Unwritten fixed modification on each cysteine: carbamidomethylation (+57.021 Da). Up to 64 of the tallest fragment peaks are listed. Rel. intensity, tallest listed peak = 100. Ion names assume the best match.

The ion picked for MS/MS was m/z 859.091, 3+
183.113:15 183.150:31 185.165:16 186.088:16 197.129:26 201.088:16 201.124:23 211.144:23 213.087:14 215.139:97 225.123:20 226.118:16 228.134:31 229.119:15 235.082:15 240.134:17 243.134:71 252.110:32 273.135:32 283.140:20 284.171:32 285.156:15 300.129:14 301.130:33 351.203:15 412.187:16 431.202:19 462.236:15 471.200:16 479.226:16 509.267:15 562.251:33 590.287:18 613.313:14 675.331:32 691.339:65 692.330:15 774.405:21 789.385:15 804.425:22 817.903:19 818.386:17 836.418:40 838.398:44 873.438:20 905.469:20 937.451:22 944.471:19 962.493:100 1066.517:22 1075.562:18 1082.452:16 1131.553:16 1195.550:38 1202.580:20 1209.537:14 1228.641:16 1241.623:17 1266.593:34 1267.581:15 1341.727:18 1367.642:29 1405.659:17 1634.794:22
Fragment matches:
ion	m/z
y(2)	284.171
y(3)	431.202
y(4)	562.251
y(5)	675.331
y(6)	838.398
y(7)	937.451
y(8)	1066.517
y(9)	1195.550
y(10)	1266.593
y(11)	1367.642
y(13)^2+	789.385
y(14)	1634.794
y(14)^2+	817.903
b(2)	243.134
y(9)-CH4SO	1131.553
b(2)-H2O	225.123
b(5)-H2O	509.267
a(2)	215.139
int(QGP)	283.140
int(LNG)	285.156
int(NGQ)	300.129
Leading candidate: ELLNGQSAQGPLTAEEVYLMM[Oxidation]HK
Posterior probability: 0.90
Other contenders: ELLNGQSAQGPLTAEEVYLM[Oxidation]MHK (prob. 0.10)
Too few site-determining ions to place the modification firmly.
Mods: oxidation on M21 | Molecular formula: C111H179N29O37S2 | Explained intensity: 39% | Backbone bonds with an ion: 13 of 22 | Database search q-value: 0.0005 | Taxon: Caenorhabditis elegans | Neutral mass: 2574.251 Da | Residues whose order the peaks leave open: E1-L2, L3-Q9, P11-L12, H22-K23

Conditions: Species listed for the study: Caenorhabditis elegans and Homo sapiens. Cleavage enzyme: trypsin. Mass spectrometer: Q Exactive HF. Fragmentation method: HCD.